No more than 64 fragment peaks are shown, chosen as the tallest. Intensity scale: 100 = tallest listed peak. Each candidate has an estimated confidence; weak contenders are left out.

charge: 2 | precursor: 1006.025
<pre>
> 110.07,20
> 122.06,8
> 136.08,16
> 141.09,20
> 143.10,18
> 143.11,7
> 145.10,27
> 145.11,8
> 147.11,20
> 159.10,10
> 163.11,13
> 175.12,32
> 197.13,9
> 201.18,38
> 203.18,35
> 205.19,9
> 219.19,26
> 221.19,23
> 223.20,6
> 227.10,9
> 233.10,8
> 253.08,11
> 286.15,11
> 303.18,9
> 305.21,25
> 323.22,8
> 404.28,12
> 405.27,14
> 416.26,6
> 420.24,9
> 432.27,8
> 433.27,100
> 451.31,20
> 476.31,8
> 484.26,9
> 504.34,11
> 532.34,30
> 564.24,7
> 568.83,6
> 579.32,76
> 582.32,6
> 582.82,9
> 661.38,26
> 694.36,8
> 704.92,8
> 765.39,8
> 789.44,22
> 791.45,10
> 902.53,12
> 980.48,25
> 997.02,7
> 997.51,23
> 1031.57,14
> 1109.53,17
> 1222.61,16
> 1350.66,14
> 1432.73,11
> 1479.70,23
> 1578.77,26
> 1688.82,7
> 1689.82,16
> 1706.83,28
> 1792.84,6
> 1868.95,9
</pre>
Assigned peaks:
175.12 y1
303.18 y2
416.26 y3
579.32 y4
694.36 y5
765.39 y6
980.48 y8
1109.53 y9
1222.61 y10
1350.66 y11
1479.70 y12
1578.77 y13
433.27 b1
532.34 b2
661.38 b3
789.44 b4
902.53 b5
1031.57 b6
1432.73 b10
286.15 y2-NH3
405.27 a1
504.34 a2
997.02 precursor-H2O++
997.51 precursor-NH3++
136.08 Imm-Y
Suggested sequence: [iTRAQ8plex]-QVEQLESQADYLQR
Est. probability: 99%
Modifications: an iTRAQ 8-plex tag on the N-terminus | Chemical formula: C79[13C]7H139N24[15N]O30 | Explained intensity: 51% | Backbone bonds with an ion: 12 of 13 | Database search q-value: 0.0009 | Neutral mass: 2010.035 Da | Residues whose order the peaks leave open: S7-Q8

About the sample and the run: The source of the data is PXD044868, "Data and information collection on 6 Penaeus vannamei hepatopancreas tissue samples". Species of origin: Penaeus vannamei. Sample details: material: hepatopancreas; treatment: white spot syndrome virus infection; time: 12 h post infection. Protein digestion was performed with trypsin. Data acquired on Q Exactive HF.